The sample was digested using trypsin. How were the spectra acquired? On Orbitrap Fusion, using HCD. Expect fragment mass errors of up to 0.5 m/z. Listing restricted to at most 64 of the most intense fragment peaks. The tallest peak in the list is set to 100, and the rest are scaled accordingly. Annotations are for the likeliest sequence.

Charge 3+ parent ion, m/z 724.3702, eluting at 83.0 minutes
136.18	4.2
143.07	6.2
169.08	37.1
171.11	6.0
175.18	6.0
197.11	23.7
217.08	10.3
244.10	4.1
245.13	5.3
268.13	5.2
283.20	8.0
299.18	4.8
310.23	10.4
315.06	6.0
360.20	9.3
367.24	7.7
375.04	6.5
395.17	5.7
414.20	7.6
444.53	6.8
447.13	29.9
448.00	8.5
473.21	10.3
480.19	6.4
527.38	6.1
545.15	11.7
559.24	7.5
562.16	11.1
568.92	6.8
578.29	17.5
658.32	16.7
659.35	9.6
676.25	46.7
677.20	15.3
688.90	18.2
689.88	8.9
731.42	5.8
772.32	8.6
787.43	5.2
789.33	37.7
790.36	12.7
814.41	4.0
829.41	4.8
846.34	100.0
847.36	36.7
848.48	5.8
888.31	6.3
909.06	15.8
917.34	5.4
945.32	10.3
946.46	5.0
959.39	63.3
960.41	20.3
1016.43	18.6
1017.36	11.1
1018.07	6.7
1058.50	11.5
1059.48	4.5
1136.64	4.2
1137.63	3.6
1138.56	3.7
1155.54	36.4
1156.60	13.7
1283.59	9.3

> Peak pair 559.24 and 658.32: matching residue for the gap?
Difference 99.08, in line with valine (V) (residue mass 99.07).

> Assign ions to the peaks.
175.18: y1
447.13: y5
562.16: y6
676.25: y7
846.34: y9
959.39: y10
480.19: y10++
1058.50: y11
1155.54: y12
578.29: y12++
1283.59: y14
245.13: b2
559.24: b5
658.32: b6
888.31: b8
945.32: b9
473.21: b9++
1016.43: b10
545.15: y6-NH3
829.41: y9-NH3
1138.56: y12-NH3
217.08: a2
360.20: y4 or b3
772.32: b7-NH3 or y8-NH3
789.33: y8 or b7
448.00: y5 isotope
677.20: y7 isotope
847.36: y9 isotope
946.46: b9 isotope
960.41: y10 isotope
1017.36: b10 isotope
1059.48: y11 isotope
1156.60: y12 isotope

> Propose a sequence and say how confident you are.
IMDQAVMVGAPVIGLNDSGGAR (99%)